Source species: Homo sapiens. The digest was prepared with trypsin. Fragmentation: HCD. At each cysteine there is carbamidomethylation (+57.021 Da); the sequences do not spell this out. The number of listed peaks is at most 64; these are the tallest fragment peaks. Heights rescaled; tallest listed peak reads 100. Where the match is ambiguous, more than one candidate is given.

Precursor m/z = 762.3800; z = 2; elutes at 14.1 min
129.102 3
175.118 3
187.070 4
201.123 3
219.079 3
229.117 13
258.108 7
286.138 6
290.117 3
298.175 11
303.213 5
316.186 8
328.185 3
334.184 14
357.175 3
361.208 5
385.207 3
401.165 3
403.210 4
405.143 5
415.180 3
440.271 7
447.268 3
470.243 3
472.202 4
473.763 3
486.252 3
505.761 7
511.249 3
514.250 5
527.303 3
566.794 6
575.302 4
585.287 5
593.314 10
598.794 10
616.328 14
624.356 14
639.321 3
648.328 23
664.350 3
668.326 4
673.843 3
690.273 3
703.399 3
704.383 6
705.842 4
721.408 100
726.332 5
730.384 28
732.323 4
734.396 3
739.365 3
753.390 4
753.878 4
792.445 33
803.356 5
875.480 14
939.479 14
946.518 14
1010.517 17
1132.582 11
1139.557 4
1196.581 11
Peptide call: LDVGEAM[Oxidation]APPSHRK
Reliability: 99%
Also possible: none close
Mods: oxidation on M7
Error: -7.1 ppm
Species: Homo sapiens
Fragment ions:
129.102	y1-H2O
187.070	int(GE)
201.123	a2
219.079	int(AM[Oxidation])
229.117	b2
258.108	int(GEA)
286.138	int(VGE)
290.117	int(AM[Oxidation]A)
303.213	y2
328.185	b3
357.175	int(VGEA)
385.207	b4
401.165	int(DVGE)
405.143	int(GEAM[Oxidation])
440.271	y3
470.243	y8++
473.763	y9-CH4SO++
486.252	a5
505.761	y9++
514.250	b5
527.303	y4
566.794	y11-CH4SO++
575.302	int(PPSHR)
585.287	b6
598.794	y11++
616.328	y12-CH4SO++
624.356	y5
639.321	y12-H2O++
648.328	y12++
668.326	b7-CH4SO
673.843	y13-CH4SO++
703.399	y6-H2O
704.383	y6-NH3
705.842	y13++
721.408	y6
730.384	parent-CH4SO++
732.323	b7
739.365	b8-CH4SO
792.445	y7
803.356	b8
875.480	y8-CH4SO
939.479	y8
946.518	y9-CH4SO
1010.517	y9
1132.582	y11-CH4SO
1139.557	y10
1196.581	y11